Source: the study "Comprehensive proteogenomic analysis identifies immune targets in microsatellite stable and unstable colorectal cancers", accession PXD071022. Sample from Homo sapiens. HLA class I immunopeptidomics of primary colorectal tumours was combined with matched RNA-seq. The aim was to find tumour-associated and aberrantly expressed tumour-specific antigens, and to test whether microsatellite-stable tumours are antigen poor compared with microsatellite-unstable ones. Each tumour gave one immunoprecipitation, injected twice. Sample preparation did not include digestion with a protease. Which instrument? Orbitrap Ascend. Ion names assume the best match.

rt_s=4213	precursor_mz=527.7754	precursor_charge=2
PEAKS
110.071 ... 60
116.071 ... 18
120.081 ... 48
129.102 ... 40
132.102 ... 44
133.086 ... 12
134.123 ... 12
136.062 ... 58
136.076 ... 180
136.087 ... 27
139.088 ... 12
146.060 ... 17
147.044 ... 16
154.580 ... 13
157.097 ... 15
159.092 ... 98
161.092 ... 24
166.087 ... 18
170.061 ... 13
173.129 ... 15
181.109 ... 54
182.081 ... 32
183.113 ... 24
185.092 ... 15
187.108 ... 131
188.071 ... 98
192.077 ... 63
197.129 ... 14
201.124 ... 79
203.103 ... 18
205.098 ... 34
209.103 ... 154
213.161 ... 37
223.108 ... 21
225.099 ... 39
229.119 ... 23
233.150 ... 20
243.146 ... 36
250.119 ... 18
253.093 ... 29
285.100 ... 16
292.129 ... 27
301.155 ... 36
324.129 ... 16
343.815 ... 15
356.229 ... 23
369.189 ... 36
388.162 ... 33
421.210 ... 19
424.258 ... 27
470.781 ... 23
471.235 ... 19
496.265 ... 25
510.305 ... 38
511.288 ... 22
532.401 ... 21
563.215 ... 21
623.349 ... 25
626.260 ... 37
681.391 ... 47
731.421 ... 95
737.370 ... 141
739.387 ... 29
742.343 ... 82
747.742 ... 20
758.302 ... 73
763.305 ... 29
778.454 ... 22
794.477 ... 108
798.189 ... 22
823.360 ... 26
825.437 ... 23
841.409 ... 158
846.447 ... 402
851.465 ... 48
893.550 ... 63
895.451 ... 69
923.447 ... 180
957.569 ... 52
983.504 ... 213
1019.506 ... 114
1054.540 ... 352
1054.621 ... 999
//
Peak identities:
110.071,imm H
132.102,y1
159.092,imm W
181.109,a2
209.103,b2
324.129,b3
369.189,b7++
731.421,y6
737.370,b7
846.447,y7
895.451,a8
923.447,b8
983.504,y8
1054.540,precursor
Peptide: AHDGRSLWL
Conf.: firm, 99%
Lower-ranked matches: none found
PTMs: none
Elemental formula: C47H71N15O13
Monoisotopic mass: 1053.5356 Da
Precursor error: +0.6 ppm
Intensity explained: 35%
Backbone bonds with an ion: 5 of 8
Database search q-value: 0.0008
From protein: Polyamine deacetylase HDAC10 (HDAC10, Q969S8)
Location: 521-529